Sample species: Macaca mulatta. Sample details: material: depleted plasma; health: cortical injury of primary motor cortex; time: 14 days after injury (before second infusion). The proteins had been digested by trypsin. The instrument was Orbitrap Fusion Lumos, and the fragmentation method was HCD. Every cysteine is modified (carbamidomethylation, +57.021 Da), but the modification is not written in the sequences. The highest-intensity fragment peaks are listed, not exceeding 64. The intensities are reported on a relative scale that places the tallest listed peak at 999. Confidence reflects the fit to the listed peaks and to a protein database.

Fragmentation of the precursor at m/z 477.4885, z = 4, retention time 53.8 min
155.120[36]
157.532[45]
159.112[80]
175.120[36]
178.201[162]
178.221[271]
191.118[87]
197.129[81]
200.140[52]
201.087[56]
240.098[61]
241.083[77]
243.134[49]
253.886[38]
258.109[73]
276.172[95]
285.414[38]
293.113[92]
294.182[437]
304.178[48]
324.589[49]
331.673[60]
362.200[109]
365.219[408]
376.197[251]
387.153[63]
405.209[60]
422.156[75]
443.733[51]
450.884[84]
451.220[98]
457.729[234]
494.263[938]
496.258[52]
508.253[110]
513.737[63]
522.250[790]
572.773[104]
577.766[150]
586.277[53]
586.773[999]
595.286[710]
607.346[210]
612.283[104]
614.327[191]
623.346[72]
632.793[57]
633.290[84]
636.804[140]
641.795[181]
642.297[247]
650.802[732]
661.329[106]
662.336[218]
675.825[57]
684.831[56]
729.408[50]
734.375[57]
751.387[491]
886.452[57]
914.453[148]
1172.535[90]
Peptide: NLRTEHYEEQIEAFK [0.99]
Mods: none
Monoisotopic mass: 1905.9221 Da
Precursor error: +1.5 ppm
Matched intensity: 68%
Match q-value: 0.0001
Protein match: Complement component C9 (C9, F7GRY2)
Protein positions: 211-225
Order not shown by the fragments: N1-E5, F14-K15
Fragment ions: 294.182 [y2], 365.219 [y3], 494.263 [y4], 607.346 [y5], 304.178 [y5²⁺], 614.327 [b5], 751.387 [b6], 376.197 [b6²⁺], 914.453 [b7], 457.729 [b7²⁺], 522.250 [b8²⁺], 1172.535 [b9], 586.773 [b9²⁺], 650.802 [b10²⁺], 276.172 [y2-H2O], 513.737 [b8-NH3²⁺], 577.766 [b9-H2O²⁺], 641.795 [b10-H2O²⁺], 200.140 [a2], 886.452 [a7], 201.087 [internal EA], 240.098 [internal EQ-H2O], 243.134 [internal IE], 258.109 [internal EQ], 293.113 [internal YE], 387.153 [internal EEQ], 422.156 [internal YEE], 642.297 [b10-H2O²⁺ isotope]